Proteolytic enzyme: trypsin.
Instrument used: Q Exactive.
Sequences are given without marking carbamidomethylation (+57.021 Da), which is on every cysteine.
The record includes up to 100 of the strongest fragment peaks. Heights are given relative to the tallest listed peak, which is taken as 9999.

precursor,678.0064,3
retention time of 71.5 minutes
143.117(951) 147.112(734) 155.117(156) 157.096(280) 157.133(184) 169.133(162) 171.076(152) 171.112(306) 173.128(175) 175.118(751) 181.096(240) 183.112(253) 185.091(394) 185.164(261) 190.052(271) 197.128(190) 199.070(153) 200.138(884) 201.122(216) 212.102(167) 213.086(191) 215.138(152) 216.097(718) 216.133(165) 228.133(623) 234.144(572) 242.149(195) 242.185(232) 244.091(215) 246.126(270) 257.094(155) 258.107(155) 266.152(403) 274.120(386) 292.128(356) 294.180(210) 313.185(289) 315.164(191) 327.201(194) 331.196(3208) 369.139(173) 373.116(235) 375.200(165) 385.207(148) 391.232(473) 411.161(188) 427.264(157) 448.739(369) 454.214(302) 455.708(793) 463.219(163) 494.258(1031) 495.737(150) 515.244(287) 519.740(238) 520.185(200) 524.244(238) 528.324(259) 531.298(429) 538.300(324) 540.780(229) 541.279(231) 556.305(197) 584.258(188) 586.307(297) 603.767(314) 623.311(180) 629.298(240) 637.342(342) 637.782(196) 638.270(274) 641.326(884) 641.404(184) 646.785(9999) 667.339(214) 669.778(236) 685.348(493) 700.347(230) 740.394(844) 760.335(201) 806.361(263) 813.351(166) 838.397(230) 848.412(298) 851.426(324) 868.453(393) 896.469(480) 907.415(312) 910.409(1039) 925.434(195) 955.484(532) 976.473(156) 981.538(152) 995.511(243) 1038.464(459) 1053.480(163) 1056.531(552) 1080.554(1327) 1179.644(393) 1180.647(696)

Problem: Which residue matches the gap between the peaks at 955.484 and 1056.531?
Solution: A difference of 101.047 is observed; it matches threonine (T), residue mass 101.048.

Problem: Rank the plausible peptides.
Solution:
1. GIKQEEYQTSQVFYPSK | 99%

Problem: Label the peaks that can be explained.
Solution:
y(1) 147.11
y(2) 234.14
y(3) 331.20
y(4) 494.26
y(5) 641.33
y(6) 740.39
y(7) 868.45
y(8) 955.48
y(9) 1056.53
b(2) 171.11
b(4) 427.26
b(5) 556.31
b(6) 685.35
b(7) 848.41
b(8) 976.47
y(2)-H2O 216.13
y(3)-H2O 313.19
y(3)-H2O++ 157.10
y(5)-H2O 623.31
b(5)-H2O 538.30
b(6)-H2O 667.34
a(2) 143.12
internal-SQV 315.16
internal-QVF 375.20
internal-KQEE 515.24